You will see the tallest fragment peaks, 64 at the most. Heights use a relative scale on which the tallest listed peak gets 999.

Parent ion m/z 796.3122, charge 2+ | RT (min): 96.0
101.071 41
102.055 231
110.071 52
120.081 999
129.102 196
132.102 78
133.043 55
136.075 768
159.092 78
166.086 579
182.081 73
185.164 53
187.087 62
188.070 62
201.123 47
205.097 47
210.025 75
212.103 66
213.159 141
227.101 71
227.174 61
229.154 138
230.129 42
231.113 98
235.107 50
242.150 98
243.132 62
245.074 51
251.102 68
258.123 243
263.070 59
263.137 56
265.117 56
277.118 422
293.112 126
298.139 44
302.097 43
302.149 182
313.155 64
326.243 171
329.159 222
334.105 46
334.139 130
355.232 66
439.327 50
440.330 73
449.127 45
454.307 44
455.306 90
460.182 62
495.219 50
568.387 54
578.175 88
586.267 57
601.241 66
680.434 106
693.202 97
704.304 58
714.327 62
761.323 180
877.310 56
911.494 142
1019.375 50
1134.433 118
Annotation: 166.086 y1 +F, 258.123 b2 +AW, 329.159 b3 +A, 704.304 b6 +IDM(+15.99), 1134.433 b10, 277.118 y2-H2O, 230.129 a2, 245.074 internal DE, 263.070 internal DM(+15.99), 265.117 internal YE-CO, 293.112 internal YE, 334.105 internal DM(+15.99)A, 102.055 imm E, 120.081 imm F, 136.075 imm Y, 159.092 imm W
Sequences that fit:
1. AWAIDM(+15.99)ADEDYEF	0.90
Calculated monoisotopic mass: 1590.6184 Da; Error: -5.4 ppm; Source protein: DNA topoisomerase 1 (TOP1, P11387); Taxon: Homo sapiens; Stretches of unproven order: A1-W2, I4-M6, A7-D10, Y11-E12

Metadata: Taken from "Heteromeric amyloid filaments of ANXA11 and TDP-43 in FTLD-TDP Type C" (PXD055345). The specimen is from Homo sapiens. Sample details: material: prefrontal cortex, sarkosyl-insoluble filament extract; clinical group: FTLD-TDP type C; extract: sarkosyl-insoluble, chymotrypsin digest; fraction: 1. Digested with chymotrypsin. Instrument: Q Exactive Plus; fragmentation: HCD.